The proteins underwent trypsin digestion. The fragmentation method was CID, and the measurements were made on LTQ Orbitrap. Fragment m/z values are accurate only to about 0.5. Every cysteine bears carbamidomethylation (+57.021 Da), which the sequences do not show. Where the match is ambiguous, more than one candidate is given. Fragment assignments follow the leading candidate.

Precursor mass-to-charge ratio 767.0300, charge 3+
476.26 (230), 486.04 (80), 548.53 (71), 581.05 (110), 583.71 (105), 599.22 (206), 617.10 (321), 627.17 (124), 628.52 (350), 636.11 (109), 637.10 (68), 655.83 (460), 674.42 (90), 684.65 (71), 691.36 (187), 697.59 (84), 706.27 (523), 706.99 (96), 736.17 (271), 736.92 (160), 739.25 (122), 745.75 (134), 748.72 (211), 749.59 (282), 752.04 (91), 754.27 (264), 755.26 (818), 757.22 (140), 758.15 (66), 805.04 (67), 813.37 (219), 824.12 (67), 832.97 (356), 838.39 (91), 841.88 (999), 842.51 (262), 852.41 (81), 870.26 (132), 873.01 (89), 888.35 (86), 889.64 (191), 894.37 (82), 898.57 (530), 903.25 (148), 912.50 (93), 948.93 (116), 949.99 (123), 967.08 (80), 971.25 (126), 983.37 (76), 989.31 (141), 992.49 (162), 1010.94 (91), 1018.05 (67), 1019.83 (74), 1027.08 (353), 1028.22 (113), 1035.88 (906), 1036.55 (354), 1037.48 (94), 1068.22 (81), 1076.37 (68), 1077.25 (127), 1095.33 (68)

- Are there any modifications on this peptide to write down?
  Yes. The peptide carries the following: oxidation on M16.

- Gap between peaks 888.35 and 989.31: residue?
  Gap 100.96: threonine (T), residue mass 101.05.

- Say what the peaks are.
  y4 at 476.26, y6 +SQ at 691.36, y7 +M(+15.99) at 838.39, y9 +QE at 1095.33, y11 2+ +SA at 627.17, y12 2+ +G at 655.83, y13 2+ +T at 706.27, y15 2+ +TL at 813.37, y16 2+ +G at 841.88, y17 2+ +I at 898.57, y18 2+ +T at 948.93, y19 2+ +S at 992.49, y20 2+ +S at 1035.88, b6 at 617.10, b9 +GTL at 888.35, b10 +T at 989.31, b18 2+ at 912.50, b20 2+ +SQ at 1019.83, y19-H2O 2+ at 983.37, b6-H2O at 599.22, b8-H2O at 757.22, b21 2+ or y9-H2O at 1077.25, b8-H2O isotope at 758.15

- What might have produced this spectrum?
  1. DISSTIGTLTGSAQEM(+15.99)SQSQNK [high, 99%]

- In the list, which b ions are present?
  b6, b9, b10, b18 and b20.

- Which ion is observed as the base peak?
  m/z 841.88 is y16 2+: the last 16 residues (GTLTGSAQEMSQSQNK), charge 2+.